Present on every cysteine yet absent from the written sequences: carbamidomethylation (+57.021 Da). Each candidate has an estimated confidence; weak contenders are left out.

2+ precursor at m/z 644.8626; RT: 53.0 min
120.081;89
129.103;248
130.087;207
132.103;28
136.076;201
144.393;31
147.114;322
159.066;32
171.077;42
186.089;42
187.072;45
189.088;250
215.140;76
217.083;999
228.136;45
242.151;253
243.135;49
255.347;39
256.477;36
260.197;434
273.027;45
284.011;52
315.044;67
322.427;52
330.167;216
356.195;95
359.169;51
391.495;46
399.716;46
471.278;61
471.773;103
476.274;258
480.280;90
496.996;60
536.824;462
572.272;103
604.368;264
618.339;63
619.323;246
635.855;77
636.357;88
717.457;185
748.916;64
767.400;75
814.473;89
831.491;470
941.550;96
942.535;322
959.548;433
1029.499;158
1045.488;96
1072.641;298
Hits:
1) SEIQNIKSELK (99%)
Chemical formula: C55H97N15O20; Calculated mass: 1287.7034 Da; Precursor error: +5.6 ppm; Cleavages seen: 8 of 10; Protein's organism: Homo sapiens; Order taken from the database: S1-E2, S8-E9
Assignments: y1-H2O 129.103, y1-NH3 130.087, y1 147.114, a2 189.088, EI-CO internal 215.140, b2 217.083, NI internal 228.136, IQ internal 242.151, EI internal 243.135, y2 260.197, b3 330.167, IQN internal 356.195, y8-H2O^2 471.278, y8-NH3^2 471.773, y4 476.274, y8^2 480.280, y9^2 536.824, b5 572.272, y5 604.368, p-H2O^2 635.855, p-NH3^2 636.357, y6 717.457, y7-NH3 814.473, y7 831.491, y8-H2O 941.550, y8-NH3 942.535, y8 959.548, y9 1072.641

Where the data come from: The sample material stems from Homo sapiens. Tandem mass spectra were obtained by HCD.